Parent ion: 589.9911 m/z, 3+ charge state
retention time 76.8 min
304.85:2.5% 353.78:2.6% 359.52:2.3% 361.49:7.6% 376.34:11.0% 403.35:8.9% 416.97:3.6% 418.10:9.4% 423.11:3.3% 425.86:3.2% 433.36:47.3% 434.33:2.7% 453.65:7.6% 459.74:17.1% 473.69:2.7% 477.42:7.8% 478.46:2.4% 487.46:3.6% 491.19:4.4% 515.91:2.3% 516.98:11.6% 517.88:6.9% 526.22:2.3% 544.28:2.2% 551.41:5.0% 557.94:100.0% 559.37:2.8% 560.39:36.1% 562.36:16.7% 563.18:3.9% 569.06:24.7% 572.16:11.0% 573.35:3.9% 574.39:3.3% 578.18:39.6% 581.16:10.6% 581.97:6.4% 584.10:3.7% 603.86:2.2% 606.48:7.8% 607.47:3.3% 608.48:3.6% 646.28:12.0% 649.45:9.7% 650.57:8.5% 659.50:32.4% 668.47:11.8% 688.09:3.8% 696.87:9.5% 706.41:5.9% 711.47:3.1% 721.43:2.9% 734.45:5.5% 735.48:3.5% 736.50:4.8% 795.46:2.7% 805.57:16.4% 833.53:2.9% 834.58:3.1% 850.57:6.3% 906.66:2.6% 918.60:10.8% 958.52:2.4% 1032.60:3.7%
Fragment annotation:
ion	m/z
y1	376.34
y2	433.36
y3	562.36
y4	649.45
y5	736.50
y6	850.57
y6++	425.86
b3	559.37
b4	706.41
b5	805.57
b5++	403.35
b6	918.60
b6++	459.74
b7	1032.60
b7++	516.98
b8++	560.39
b9++	603.86
b10++	668.47
b11++	696.87
b10-H2O++	659.50
y2 M+1	434.33
y3 M+1	563.18
Potential peptides:
  [TMT6plex]-ESLM[Oxidation]VLNSSEGK[TMT6plex] [confident, 99%]
Modified residues: a TMT 6/10/11-plex tag on the N-terminus, oxidation on M4 and a TMT 6/10/11-plex tag on K12
Formula: C69[13C]8H132N16[15N]2O26S
Error: +1.4 ppm
Intensity explained: 44%
Cleavages seen: 9 of 11
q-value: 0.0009
Taxon: Homo sapiens
Neutral mass: 1766.951 Da

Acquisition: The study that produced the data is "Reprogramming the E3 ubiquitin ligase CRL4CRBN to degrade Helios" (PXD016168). Sample: Homo sapiens. Experimental condition: run type: fraction series; strain: Jurkat; material: cells; health: T-cell acute lymphoblastic leukemia cell line; time: 4 hours; tmt channels: vehicle (DMSO) x3, ALV1 1 µM, ALV2 1 µM; fraction: 22. The sample was digested using trypsin. Note that the data were acquired on Orbitrap Fusion Lumos with CID fragmentation. Fragments were measured at unit resolution, so match them within 0.5 m/z.